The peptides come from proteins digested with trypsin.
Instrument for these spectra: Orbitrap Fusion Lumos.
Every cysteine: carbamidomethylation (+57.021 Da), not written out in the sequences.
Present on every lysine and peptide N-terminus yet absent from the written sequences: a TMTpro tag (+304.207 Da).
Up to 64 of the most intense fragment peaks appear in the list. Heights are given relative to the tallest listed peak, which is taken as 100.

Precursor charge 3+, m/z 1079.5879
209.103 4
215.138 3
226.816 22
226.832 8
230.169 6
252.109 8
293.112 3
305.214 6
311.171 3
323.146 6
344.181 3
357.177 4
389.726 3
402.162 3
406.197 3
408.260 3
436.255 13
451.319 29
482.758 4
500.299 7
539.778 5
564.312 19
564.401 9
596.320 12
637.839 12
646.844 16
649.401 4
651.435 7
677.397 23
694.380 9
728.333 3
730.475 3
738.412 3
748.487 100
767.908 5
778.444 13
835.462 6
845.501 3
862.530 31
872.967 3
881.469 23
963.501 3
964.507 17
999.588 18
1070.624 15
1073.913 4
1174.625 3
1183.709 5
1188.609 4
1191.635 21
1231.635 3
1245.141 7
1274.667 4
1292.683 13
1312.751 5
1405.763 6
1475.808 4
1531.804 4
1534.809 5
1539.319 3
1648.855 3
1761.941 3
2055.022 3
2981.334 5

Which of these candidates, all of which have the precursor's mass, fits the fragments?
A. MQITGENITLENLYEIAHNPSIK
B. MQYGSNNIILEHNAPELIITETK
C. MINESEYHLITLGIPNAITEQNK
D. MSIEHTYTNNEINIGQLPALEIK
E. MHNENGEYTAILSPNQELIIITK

Candidate A.

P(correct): 99%
Fragment assignments:
- internal-AH, 209.103
- internal-IT, 215.138
- internal-HN, 252.109
- internal-YE, 293.112
- intact tag, 305.214
- internal-AHN, 323.146
- internal-TLE, 344.181
- internal-ENI, 357.177
- internal-TGEN, 402.162
- internal-LYE, 406.197
- a1, 408.260
- b1, 436.255
- y1, 451.319
- y6++, 500.299
- b2, 564.312
- y2, 564.401
- a3, 649.401
- y3, 651.435
- b3, 677.397
- y4-H2O, 730.475
- y10++, 738.412
- y4, 748.487
- b4, 778.444
- b5, 835.462
- y5-NH3, 845.501
- y5, 862.530
- b6, 964.507
- y6, 999.588
- y7, 1070.624
- parent-NH3+++, 1073.913
- y8, 1183.709
- b8, 1191.635
- b19++, 1245.141
- b9-H2O, 1274.667
- b9, 1292.683
- y9, 1312.751
- b10, 1405.763
- y10, 1475.808
- b11, 1534.809
- b12, 1648.855
- b13, 1761.941